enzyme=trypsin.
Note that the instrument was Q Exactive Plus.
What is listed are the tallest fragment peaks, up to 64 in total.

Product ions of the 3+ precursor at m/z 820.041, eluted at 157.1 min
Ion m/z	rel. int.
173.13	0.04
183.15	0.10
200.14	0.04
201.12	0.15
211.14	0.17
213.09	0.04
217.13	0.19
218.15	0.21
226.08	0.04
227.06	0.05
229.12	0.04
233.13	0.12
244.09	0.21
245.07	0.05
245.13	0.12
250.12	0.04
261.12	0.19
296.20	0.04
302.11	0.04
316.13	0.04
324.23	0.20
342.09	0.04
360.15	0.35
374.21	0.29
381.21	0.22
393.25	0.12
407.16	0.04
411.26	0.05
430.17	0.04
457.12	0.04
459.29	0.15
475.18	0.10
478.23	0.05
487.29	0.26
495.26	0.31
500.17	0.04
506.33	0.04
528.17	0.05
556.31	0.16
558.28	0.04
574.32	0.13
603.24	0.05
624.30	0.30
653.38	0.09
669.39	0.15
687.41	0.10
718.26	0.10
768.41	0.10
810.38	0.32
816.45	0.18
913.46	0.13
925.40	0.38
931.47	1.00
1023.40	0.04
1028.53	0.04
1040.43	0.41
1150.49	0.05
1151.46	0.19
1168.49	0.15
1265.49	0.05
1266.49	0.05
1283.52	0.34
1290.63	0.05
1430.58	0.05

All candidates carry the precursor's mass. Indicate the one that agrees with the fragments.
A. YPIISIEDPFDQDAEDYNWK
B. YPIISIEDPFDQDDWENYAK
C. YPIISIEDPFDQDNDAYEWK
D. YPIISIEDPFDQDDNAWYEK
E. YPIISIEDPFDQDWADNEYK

The answer is B, YPIISIEDPFDQDDWENYAK. Matching b and y ions: 14 for A, 19 for B, 14 for C, 15 for D and 14 for E.

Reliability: 98%
Identified fragments:
931.47 → b8
1040.43 → y8
925.40 → y7
360.15 → internal DPF
1283.52 → y10
810.38 → y6
495.26 → y4
624.30 → y5
374.21 → b3
487.29 → b4
381.21 → y3
244.09 → internal DQ
218.15 → y2
324.23 → internal PII
217.13 → internal PF-CO
1151.46 → y9-NH3
261.12 → b2
816.45 → b7
211.14 → internal PI
556.31 → b5-H2O
459.29 → a4
669.39 → b6-H2O
201.12 → y2-NH3
1168.49 → y9
913.46 → b8-H2O
574.32 → b5
245.13 → internal PF
233.13 → a2
687.41 → b6
718.26 → internal PFDQDD
475.18 → internal DPFD
183.15 → internal PI-CO
653.38 → internal PIISIE
478.23 → y4-NH3
1266.49 → y10-NH3
1430.58 → y11
1290.63 → b11
411.26 → internal PIIS
603.24 → internal PFDQD
227.06 → internal ED-H2O
245.07 → internal ED
316.13 → internal WE
200.14 → y2-H2O
302.11 → internal DW
1028.53 → b9
213.09 → internal DP
407.16 → internal ENY
1023.40 → y8-NH3
430.17 → internal WEN